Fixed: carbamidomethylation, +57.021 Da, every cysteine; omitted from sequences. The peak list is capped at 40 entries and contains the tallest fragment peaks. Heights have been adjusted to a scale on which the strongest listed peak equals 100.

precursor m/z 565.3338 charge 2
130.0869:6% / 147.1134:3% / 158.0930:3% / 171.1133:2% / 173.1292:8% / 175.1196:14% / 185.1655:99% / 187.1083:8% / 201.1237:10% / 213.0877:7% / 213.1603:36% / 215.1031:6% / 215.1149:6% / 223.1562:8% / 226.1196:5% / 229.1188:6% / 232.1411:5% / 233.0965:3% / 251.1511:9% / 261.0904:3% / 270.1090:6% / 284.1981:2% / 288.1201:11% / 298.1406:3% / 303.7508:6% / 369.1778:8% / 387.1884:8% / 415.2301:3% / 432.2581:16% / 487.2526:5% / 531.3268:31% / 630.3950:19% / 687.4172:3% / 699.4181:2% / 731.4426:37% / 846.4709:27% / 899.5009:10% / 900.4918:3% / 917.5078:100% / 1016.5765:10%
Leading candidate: LVADTVVSLGR
Estimated probability: 0.99
Modifications: none
Bond coverage: 9 of 10
Protein: Pentraxin-related protein PTX3 (PTX3, A0A3Q2LN10)
Location: 266-276
Observed mass: 1128.653 Da
Order not shown by the fragments: S8-L9
Ion assignments: y1-NH3 = 158.0930; internal VA = 171.1133; internal TV-CO = 173.1292; y1 = 175.1196; a2 = 185.1655; internal VS = 187.1083; internal TV = 201.1237; b2 = 213.1603; y2-NH3 = 215.1149; y2 = 232.1411; internal ADT-H2O = 270.1090; b3 = 284.1981; internal ADT = 288.1201; internal VADT = 387.1884; y4-NH3 = 415.2301; y4 = 432.2581; y5 = 531.3268; y6 = 630.3950; y7 = 731.4426; y8 = 846.4709; y9-H2O = 899.5009; y9 = 917.5078; y10 = 1016.5765

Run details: organism=Equus caballus. Sample conditions: material: dental pulp of cheek tooth; extract: guanidine hydrochloride extract. Peptides were generated by digestion with trypsin. Acquired on Q Exactive HF.